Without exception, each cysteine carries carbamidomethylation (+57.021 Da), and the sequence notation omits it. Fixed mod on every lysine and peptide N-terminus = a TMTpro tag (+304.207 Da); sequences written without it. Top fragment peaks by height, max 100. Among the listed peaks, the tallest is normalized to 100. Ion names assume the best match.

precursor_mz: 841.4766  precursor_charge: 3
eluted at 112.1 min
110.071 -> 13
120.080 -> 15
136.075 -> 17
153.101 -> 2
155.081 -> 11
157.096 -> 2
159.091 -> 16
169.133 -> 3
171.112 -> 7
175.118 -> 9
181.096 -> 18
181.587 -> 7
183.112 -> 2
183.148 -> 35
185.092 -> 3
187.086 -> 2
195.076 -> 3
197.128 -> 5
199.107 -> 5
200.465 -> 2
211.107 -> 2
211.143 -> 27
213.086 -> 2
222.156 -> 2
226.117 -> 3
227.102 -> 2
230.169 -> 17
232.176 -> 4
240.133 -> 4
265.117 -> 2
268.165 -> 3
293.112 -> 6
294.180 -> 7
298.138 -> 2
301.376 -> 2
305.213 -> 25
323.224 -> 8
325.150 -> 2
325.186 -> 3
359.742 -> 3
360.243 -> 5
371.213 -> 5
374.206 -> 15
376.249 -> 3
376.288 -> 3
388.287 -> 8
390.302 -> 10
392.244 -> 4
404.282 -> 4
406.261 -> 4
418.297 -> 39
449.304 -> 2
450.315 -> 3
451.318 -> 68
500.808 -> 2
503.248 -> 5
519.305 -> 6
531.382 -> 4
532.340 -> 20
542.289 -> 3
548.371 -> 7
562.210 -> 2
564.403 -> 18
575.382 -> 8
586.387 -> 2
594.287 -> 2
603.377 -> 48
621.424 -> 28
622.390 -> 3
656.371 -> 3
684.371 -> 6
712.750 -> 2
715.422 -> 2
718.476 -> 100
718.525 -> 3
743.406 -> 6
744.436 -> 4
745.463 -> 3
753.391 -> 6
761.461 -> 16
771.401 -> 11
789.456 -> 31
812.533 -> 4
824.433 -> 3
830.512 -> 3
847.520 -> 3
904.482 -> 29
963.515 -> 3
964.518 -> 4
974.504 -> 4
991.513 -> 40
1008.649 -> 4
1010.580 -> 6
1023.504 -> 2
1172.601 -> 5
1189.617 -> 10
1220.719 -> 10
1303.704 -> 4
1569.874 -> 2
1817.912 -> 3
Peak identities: 136.08 -> immonium Y; 155.08 -> internal PG; 157.10 -> internal SP-CO; 159.09 -> immonium W; 171.11 -> internal GL; 181.10 -> internal PT-H2O; 183.15 -> internal LP-CO; 185.09 -> internal SP; 199.11 -> internal PT; 211.14 -> internal LP; 227.10 -> internal EP; 265.12 -> internal YE-CO; 268.17 -> internal PGL; 293.11 -> internal YE; 305.21 -> tag ion; 359.74 -> y4++; 374.21 -> internal PIY; 390.30 -> a1; 418.30 -> b1; 451.32 -> y1; 503.25 -> internal PIYE; 532.34 -> b2; 564.40 -> y2; 575.38 -> a3; 603.38 -> b3; 621.42 -> y3; 718.48 -> y4; 761.46 -> a4; 789.46 -> b4; 847.52 -> y5; 904.48 -> b5; 963.52 -> a6; 964.52 -> a6 M+1; 991.51 -> b6; 1010.58 -> y6; 1189.62 -> b8; 1220.72 -> y8
Suggested sequence: INAWN[+0.9840]SPTLPIYEPGLK (0.99)
Modified residues: deamidation on N5
Calculated mass: 2521.4078 Da
Precursor mass error: +0.1 ppm
Share of listed intensity explained: 71%
Bond coverage: 14 of 16
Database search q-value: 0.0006
From protein: UDP-glucose 6-dehydrogenase (Ugdh, O70475)
Location: 42-58
Organism: Mus musculus
Precursor neutral mass: 2521.408 Da
Residues the ladder does not order: P7-T8, P10-I11

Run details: Taxon: Mus musculus. Recorded for this sample: material: chondrocytes; extract: total protein (unenriched); fraction: 11. Proteins were subjected to digestion with trypsin. The instrument in this experiment was Orbitrap Fusion Lumos.